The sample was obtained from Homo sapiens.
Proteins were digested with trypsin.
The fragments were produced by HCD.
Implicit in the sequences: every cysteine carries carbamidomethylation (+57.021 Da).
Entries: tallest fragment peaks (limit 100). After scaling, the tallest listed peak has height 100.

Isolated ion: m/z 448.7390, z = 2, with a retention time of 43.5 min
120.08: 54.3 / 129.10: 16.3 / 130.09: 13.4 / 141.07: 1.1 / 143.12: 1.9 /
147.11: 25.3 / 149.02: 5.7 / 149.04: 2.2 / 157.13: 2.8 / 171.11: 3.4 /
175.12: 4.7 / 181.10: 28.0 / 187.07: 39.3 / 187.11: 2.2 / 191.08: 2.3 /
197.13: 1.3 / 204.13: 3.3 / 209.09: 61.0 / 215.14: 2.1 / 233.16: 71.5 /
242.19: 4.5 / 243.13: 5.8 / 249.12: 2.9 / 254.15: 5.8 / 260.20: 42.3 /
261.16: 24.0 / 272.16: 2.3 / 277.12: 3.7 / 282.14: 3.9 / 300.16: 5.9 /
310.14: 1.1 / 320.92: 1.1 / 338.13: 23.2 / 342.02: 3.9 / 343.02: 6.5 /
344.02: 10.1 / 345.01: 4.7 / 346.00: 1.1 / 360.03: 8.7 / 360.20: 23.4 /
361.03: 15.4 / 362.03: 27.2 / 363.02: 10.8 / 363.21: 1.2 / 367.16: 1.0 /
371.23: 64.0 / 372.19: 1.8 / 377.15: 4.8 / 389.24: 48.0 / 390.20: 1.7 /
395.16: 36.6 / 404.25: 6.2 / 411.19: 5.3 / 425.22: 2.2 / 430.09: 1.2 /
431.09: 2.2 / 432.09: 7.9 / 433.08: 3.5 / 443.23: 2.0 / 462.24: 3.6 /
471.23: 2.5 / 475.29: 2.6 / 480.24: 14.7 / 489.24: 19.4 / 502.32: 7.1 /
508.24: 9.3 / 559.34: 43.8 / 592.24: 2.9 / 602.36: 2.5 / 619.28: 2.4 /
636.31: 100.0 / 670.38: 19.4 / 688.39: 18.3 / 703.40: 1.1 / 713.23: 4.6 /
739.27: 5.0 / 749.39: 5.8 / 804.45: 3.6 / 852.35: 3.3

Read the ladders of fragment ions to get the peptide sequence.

Precursor record: m/z 448.7390 | charge 2+ | neutral mass 895.463 Da.

y ions in order from the C-terminus, measured from water plus a proton (19.018):
y1 147.11: +128.09 = K
y2 260.20: +113.09 = L/I
y3 389.24: +129.04 = E
y4 502.32: +113.08 = L/I
y5 559.34: +57.02 = G
y6 688.39: +129.05 = E
Subtract the last y ion from the whole peptide (MH+): 208.08 = a gap that could be A + H

b-ion series, N-terminus onward, starting at 1.007 (a proton):
b2 209.09: +208.08 = a gap that could be A + H
b3 338.13: +129.04 = E
b4 395.16: +57.03 = G
b5 508.24: +113.08 = L/I
Step from the last b ion to MH+ less water: 370.22 = residues left unassigned

That gives [gap 208.08]EGLELK; these steps do not settle the rest. Each L may be isoleucine.

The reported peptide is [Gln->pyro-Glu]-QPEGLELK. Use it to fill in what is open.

208.08: [Gln->pyro-Glu]-QP, 208.085 by calculation
The peptide's calculated mass is 895.465 Da.

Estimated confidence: secure
Fragment assignments: 129.10 (y1-H2O+), 130.09 (y1-NH3+), 143.12 (internal-GL-CO), 147.11 (y1+), 171.11 (internal-GL), 181.10 (a2+), 187.07 (internal-EG), 191.08 (b2-H2O+), 209.09 (b2+), 215.14 (internal-LE-CO), 242.19 (y2-H2O+), 243.13 (internal-LE), 260.20 (y2+), 282.14 (internal-EGL-H2O), 300.16 (internal-EGL), 310.14 (a3+), 338.13 (b3+), 367.16 (a4+), 371.23 (y3-H2O+), 377.15 (b4-H2O+), 389.24 (y3+), 395.16 (b4+), 480.24 (a5+), 502.32 (y4+), 508.24 (b5+), 559.34 (y5+), 670.38 (y6-H2O+), 688.39 (y6+)